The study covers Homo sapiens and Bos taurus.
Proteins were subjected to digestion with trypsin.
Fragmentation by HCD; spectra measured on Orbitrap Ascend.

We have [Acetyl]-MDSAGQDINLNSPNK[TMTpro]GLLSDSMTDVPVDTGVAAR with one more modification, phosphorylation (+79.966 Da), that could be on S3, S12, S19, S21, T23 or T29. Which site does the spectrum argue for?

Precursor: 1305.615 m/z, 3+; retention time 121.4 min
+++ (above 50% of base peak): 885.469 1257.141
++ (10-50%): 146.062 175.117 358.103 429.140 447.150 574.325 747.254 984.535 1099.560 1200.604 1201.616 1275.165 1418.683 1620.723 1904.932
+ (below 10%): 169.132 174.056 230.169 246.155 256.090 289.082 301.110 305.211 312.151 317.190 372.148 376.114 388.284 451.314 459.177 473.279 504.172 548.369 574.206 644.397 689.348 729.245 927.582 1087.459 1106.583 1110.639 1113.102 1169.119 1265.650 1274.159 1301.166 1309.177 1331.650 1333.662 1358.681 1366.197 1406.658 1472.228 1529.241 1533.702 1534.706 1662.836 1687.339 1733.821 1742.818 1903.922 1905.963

The peptide is [Acetyl]-MDSAGQDINLNS[Phospho]PNK[TMTpro]GLLSDSMTDVPVDTGVAAR; the site is S12. Judged by y22^2 at 1274.159, y16 at 1620.723 and y17 at 1733.821, the fit is to S12 and not to S19. Localization to S12 is in line with b4 at 447.150, b7 at 747.254 and b10 at 1087.459; localization to S3 is not. Modification at S12 explains y14 at 1418.683, y16 at 1620.723 and y17 at 1733.821; modification at S21 does not.

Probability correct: 99%
Fragment assignments: 146.062: a1, 174.056: b1, 175.117: y1, 246.155: y2, 289.082: b2, 301.110: int. GQD, 305.211: tag ion, 312.151: int. DVP, 317.190: y3, 358.103: b3-H2O, 372.148: int. AGQD, 376.114: b3, 429.140: b4-H2O, 447.150: b4, 473.279: y5, 504.172: b5, 574.325: y6, 644.397: int. PNK[TMTpro], 689.348: y7, 729.245: b7-H2O, 747.254: b7, 885.469: y9, 927.582: int. PNK[TMTpro]GLL, 984.535: y10, 1087.459: b10, 1099.560: y11, 1200.604: y12, 1201.616: y12 iso1, 1265.650: y22-NH3^2, 1274.159: y22^2, 1331.650: y13, 1418.683: y14, 1533.702: y15, 1534.706: y15 iso1, 1620.723: y16, 1733.821: y17, 1903.922: y19, 1904.932: y19 iso1